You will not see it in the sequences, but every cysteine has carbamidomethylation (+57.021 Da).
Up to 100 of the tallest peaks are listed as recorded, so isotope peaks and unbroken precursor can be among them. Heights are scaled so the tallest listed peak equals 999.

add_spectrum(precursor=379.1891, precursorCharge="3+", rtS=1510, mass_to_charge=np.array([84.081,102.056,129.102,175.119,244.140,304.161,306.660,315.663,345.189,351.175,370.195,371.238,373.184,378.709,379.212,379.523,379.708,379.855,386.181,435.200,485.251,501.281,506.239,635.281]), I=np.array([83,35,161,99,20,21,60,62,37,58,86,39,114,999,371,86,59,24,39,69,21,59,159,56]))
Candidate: RSEKEAMER, probability 0.99
Formula: C44H78N16O17S
Calculated mass: 1134.5452 Da
Share of listed intensity explained: 31%
Taxon: Pseudomonas putida
Order not shown by the fragments: R1-S2
Fragment matches: y1 175.119; y2 304.161; y3 435.200; y4 506.239; y5 635.281; b2 244.140; b3 373.184; b4 501.281; b5²⁺ 315.663; b5-H2O²⁺ 306.660; a3 345.189; K-NH3 immonium 84.081; E immonium 102.056

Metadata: Biological source: Pseudomonas putida KT2440. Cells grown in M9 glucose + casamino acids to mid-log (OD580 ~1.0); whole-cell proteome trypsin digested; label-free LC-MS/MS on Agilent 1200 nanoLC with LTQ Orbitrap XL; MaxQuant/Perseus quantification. Sample details: strain: PaW85 (KT2440 isogenic); material: whole cells; genotype: wild type; medium: M9 glucose + casamino acids; time: mid-log phase. For digestion, trypsin was used. The peptides were measured on LTQ Orbitrap XL.